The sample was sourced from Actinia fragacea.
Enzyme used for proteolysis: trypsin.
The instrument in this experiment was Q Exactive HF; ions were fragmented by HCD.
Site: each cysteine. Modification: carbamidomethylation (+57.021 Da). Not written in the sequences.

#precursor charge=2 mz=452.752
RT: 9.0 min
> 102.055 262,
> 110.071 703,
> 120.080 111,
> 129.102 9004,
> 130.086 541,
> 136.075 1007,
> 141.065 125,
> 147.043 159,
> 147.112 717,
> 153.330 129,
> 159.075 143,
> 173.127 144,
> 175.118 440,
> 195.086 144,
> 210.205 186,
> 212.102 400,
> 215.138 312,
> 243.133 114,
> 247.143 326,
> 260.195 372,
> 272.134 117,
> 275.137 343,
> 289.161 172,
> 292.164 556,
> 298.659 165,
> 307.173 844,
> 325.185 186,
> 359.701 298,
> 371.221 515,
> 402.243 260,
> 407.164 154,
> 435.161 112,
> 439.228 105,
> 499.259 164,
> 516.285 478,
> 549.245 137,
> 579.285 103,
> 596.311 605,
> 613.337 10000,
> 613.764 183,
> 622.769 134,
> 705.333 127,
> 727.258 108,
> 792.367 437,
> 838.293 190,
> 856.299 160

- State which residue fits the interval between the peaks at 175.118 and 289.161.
  The step is 114.043; asparagine (N) has residue mass 114.043 and matches it.

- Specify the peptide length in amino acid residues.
  The peptide has 7 residues.

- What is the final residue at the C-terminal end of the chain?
  R, arginine.

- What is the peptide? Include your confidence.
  {"YKPNINR": "almost certain"}

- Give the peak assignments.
  136.075  Y immonium
175.118  y1
212.102  internal PN
272.134  y2-NH3
275.137  b2-NH3
289.161  y2
292.164  b2
298.659  y5-NH3++
307.173  y5++
325.185  internal PNI
371.221  y6++
402.243  y3
439.228  internal PNIN
499.259  y4-NH3
516.285  y4
596.311  y5-NH3
613.337  y5

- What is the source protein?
  Proteasome subunit beta (LOC116289355, A0A6P8HAD0, Actinia tenebrosa), residues 146 to 152.

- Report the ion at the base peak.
  mz=613.337; ion=y5; description=the last 5 residues (PNINR), charge 1+